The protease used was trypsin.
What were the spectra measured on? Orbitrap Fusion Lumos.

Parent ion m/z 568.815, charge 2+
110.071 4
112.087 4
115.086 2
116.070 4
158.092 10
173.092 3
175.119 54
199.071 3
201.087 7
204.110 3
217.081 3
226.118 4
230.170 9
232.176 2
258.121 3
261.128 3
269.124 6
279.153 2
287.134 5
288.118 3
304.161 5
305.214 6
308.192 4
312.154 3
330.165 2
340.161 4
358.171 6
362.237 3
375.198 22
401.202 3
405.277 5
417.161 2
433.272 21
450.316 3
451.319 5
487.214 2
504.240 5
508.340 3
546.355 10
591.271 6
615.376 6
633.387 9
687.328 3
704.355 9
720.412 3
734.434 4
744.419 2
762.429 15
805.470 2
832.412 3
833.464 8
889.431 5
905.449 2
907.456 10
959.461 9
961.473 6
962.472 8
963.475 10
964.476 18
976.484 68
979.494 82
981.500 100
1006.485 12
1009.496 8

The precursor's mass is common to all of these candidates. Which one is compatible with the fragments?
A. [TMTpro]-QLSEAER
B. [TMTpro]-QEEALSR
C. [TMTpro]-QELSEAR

A, that is, [TMTpro]-QLSEAER. Count of matched b and y ions: 11 for A, 3 for B and 5 for C.

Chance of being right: 0.99
Annotated peaks:
y1+: 175.119
y2+: 304.161
y3+: 375.198
y4+: 504.240
y5+: 591.271
y6+: 704.355
b1+: 433.272
b2+: 546.355
b3+: 633.387
b4+: 762.429
b5+: 833.464
y1-NH3+: 158.092
y2-NH3+: 287.134
y3-NH3+: 358.171
y4-NH3+: 487.214
y6-NH3+: 687.328
b3-H2O+: 615.376
b4-H2O+: 744.419
a1+: 405.277
a4+: 734.434
a5+: 805.470
int SEA: 288.118
int LSE-H2O: 312.154
int LSE: 330.165
int LSEA: 401.202
int SEAE: 417.161
Imm-R-NH3: 112.087
cleaved tag: 305.214